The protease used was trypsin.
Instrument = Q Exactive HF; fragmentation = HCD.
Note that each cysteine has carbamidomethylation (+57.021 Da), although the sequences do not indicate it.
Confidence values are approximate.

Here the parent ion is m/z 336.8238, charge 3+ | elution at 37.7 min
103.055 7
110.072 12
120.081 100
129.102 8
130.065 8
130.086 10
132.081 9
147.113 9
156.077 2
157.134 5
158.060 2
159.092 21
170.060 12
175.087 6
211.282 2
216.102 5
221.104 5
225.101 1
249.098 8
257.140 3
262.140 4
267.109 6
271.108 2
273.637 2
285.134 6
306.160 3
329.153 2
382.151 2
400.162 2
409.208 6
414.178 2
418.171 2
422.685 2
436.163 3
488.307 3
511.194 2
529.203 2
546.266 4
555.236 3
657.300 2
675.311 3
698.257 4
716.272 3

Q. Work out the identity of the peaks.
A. y1 = 147.113, y2 = 262.140, y3 = 409.208, y4 = 546.266, y4^2+ = 273.637, y5 = 675.311, y1-18 = 129.102, y1-17 = 130.086, y5-18 = 657.300, y5-18^2+ = 329.153, y6-17^2+ = 422.685, a2 = 306.160, EH-18 internal = 249.098, HF-28 internal = 257.140, EH internal = 267.109, HF internal = 285.134, HFD internal = 400.162, EHF internal = 414.178, EHFD internal = 529.203, imm(H) = 110.072, imm(F) = 120.081, imm(W) = 159.092

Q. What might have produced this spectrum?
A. FWEHFDK, 0.99